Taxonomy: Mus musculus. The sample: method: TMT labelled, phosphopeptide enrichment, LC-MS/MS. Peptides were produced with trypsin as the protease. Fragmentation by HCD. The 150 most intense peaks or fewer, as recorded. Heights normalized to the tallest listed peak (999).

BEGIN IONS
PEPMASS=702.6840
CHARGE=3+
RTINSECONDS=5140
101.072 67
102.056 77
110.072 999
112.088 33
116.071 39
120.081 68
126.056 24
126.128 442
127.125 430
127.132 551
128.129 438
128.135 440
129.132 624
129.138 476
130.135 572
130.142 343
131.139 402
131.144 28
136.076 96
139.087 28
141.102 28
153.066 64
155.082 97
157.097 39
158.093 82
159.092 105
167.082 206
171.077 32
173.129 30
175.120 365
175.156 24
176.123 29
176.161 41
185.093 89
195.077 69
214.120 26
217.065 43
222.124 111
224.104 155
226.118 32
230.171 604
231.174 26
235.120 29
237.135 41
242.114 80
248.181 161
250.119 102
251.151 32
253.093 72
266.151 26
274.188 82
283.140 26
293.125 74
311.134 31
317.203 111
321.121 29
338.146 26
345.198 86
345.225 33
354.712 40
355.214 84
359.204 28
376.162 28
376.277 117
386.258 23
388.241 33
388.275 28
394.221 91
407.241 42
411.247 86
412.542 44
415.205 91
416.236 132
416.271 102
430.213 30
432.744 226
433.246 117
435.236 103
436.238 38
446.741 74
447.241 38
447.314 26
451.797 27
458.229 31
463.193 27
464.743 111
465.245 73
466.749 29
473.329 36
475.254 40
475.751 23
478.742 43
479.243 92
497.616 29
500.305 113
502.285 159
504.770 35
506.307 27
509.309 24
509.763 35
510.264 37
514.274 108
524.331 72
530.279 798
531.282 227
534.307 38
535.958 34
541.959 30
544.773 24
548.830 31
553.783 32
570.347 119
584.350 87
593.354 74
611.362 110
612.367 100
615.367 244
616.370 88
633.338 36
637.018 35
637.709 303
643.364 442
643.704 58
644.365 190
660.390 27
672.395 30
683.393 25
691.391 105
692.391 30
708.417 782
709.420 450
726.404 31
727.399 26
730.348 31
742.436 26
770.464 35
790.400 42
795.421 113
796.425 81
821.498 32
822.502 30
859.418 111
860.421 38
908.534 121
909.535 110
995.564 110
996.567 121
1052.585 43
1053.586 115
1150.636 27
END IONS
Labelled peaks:
175.120  y1+
274.188  y2+
411.247  y3+
524.331  y4+
611.362  y5+
708.417  y6+
354.712  y6++
821.498  y7+
908.534  y8+
995.564  y9+
1052.585  y10+
345.198  b1+
416.236  b2+
530.279  b3+
643.364  b4+
790.400  b5+
158.093  y1-NH3+
394.221  y3-NH3+
593.354  y5-H2O+
691.391  y6-NH3+
726.404  b5-CH4SO+
859.418  b6-H3PO4+
317.203  a1+
388.241  a2+
502.285  a3+
615.367  a4+
155.082  PG internal
157.097  PS-CO internal
167.082  PS-H2O internal
185.093  PS internal
224.104  PGS-H2O internal
237.135  HV internal
242.114  PGS internal
251.151  LH internal
435.236  PSLH internal
534.307  PSLHV internal
110.072  Imm-H
112.088  Imm-R-NH3
230.171  cleaved tag
126.128  tag reporter
127.125  tag reporter
127.132  tag reporter
128.129  tag reporter
128.135  tag reporter
129.132  tag reporter
129.138  tag reporter
130.135  tag reporter
130.142  tag reporter
131.139  tag reporter
131.144  tag reporter
176.123  y1+ M+1
231.174  cleaved tag M+1
436.238  PSLH internal M+1
531.282  b3+ M+1
616.370  a4+ M+1
644.365  b4+ M+1
692.391  y6-NH3+ M+1
709.420  y6+ M+1
822.502  y7+ M+1
860.421  b6-H3PO4+ M+1
909.535  y8+ M+1
996.567  y9+ M+1
Interpretation: [+229.1629]-DANIM[+15.9949]S[+79.9663]PGSSLPSLHVR
Certainty: very high
Close rivals: none in contention
Mods: a TMT 6/10/11-plex tag on the N-terminus, oxidation on M5 and phosphorylation on S6
Chemical formula: C83[13C]4H146N24[15N]O31PS
Mass error: +5.8 ppm
Intensity explained: 72%
Bonds covered: 15 of 16
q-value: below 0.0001
Source protein: Adenomatous polyposis coli protein (Apc, Q61315)
Stretches of unproven order: S6-P7